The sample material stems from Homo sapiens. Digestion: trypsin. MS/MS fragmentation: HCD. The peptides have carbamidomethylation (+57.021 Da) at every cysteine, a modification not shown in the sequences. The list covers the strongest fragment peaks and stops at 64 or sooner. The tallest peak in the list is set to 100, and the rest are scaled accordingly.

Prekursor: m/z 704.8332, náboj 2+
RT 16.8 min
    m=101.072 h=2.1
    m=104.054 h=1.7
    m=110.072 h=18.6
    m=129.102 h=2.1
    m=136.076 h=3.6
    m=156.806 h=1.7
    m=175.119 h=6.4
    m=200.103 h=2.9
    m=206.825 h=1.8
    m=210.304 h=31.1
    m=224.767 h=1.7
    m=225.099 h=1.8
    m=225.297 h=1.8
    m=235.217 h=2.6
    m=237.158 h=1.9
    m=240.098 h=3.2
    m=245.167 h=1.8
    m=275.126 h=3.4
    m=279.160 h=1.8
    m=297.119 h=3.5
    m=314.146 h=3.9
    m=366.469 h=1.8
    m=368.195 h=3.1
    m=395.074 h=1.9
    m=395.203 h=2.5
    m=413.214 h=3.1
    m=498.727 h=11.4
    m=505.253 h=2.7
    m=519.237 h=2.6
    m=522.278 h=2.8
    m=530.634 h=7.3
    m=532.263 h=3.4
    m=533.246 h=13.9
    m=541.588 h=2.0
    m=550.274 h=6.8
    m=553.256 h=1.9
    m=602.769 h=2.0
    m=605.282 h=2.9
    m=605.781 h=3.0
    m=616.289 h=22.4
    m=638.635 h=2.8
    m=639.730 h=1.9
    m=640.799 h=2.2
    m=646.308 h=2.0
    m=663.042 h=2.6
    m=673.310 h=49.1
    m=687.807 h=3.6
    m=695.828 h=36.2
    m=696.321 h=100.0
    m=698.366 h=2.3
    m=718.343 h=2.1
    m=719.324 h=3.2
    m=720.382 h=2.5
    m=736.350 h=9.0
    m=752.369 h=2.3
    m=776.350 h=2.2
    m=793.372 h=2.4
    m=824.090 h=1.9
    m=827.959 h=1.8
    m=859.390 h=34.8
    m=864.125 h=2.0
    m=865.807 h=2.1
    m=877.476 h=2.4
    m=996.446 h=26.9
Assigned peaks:
mz,ion
175.119,y1 +R
519.237,y4 +PCS
616.289,y5 +P
673.310,y6 +G
859.390,y7 +W
996.446,y8 +H
498.727,y8^2+
605.282,y10^2+ +NV
640.799,y11^2+ +A
200.103,b2 +QA
314.146,b3 +N
413.214,b4 +V
550.274,b5 +H
736.350,b6 +W
793.372,b7 +G
297.119,b3-17
395.203,b4-18
532.263,b5-18
533.246,b5-17
718.343,b6-18
719.324,b6-17
776.350,b7-17
101.072,a1
522.278,a5
695.828,prec-18^2+
696.321,prec-17^2+
110.072,imm H
605.781,y10^2+ isotope
Match: QANVHWGPPCSR (prob. 99%)
Mods: only the fixed ones
Elemental formula: C60H89N21O17S
Calculated mass: 1407.6466 Da
Intensity explained: 77%
Species: Homo sapiens
Measured neutral mass: 1407.652 Da
Order taken from the database: P9-S11